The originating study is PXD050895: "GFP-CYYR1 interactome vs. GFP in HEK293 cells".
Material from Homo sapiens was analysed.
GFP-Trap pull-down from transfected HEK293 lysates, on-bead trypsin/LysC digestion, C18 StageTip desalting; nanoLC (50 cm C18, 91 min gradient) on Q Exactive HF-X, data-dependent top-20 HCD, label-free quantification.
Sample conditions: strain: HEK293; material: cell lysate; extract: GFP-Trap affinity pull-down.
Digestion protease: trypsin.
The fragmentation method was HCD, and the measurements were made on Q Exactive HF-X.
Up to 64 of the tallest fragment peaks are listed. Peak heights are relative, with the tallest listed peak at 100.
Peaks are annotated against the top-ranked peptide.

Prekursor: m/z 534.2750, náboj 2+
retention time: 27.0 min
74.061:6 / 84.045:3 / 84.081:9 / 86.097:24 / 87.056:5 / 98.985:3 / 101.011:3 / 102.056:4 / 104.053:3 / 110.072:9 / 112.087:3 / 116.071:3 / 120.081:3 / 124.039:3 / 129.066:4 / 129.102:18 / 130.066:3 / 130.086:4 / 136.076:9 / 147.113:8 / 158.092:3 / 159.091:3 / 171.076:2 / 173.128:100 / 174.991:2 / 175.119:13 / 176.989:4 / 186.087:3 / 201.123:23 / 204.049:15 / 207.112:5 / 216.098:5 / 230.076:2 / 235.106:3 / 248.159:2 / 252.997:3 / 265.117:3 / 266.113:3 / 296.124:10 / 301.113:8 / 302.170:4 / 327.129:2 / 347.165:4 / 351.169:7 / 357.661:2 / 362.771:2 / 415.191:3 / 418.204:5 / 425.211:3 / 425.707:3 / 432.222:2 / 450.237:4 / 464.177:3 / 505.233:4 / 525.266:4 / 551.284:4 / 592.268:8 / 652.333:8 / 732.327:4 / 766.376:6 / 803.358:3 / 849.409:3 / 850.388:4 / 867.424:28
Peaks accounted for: 147.11 y(1) | 248.16 y(2) | 351.17 y(3) | 450.24 y(4) | 551.28 y(5) | 652.33 y(6) | 766.38 y(7) | 867.42 y(8) | 201.12 b(2) | 302.17 b(3) | 129.10 y(1)-H2O | 130.09 y(1)-NH3 | 432.22 y(4)-H2O | 849.41 y(8)-H2O | 850.39 y(8)-NH3 | 425.21 y(8)-H2O²⁺ | 803.36 b(8)-NH3 | 173.13 a(2) | 525.27 prec-H2O²⁺ | 216.10 int. TN | 74.06 T immonium | 84.08 K-NH3 immonium | 86.10 L/I immonium | 87.06 N immonium
Proposed sequence: SITNTTVCTK, secure
Modified residues: none; Chemical formula: C43H78N12O17S; Calculated mass: 1066.5329 Da; Error: +2.4 ppm; Share of listed intensity explained: 62%; Backbone bonds with an ion: 8 of 9; From protein: Splicing factor 1 (SF1, Q15637); Location: 272-281; Measured neutral mass: 1066.535 Da